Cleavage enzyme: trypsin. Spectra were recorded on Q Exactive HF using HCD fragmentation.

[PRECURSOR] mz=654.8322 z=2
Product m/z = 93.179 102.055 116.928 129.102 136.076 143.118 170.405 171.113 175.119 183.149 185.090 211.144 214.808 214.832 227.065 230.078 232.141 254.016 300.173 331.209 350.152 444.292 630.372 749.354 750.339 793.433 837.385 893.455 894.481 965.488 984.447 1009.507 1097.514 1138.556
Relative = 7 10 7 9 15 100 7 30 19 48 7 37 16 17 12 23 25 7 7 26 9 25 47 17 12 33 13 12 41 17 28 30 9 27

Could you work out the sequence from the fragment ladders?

Precursor record: m/z 654.8322 | charge 2+ | neutral mass 1307.650 Da.

y series, C-terminal end first, starting from the mass of water plus a proton (19.018):
y1 175.119: +156.101 = R
y2 232.141: +57.022 = G
y3 331.209: +99.068 = V
y4 444.292: +113.083 = L/I
y5 630.372: +186.080 = W
y6 793.433: +163.061 = Y
y7 894.481: +101.048 = T
y8 1009.507: +115.026 = D
y9 1138.556: +129.049 = E
Subtract the last y ion from the whole peptide (MH+): 170.10 = a gap consistent with A + V, or G + L/I

Combined: <gap 170.10>EDTYWLVGR. These steps give only the mass of each gap. L = Leu or Ile.

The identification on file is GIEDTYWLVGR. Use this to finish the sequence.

170.10 Da is GI, whose residues add up to 170.106.
Whole peptide: calculated 1307.651 Da, measured 1307.650.

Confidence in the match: 99%
Fragment annotation:
- 175.119: y1
- 232.141: y2
- 331.209: y3
- 444.292: y4
- 630.372: y5
- 793.433: y6
- 894.481: y7
- 1009.507: y8
- 1138.556: y9
- 171.113: b2
- 143.118: a2
- 300.173: internal WL
- 350.152: internal YW
- 102.055: imm. E
- 136.076: imm. Y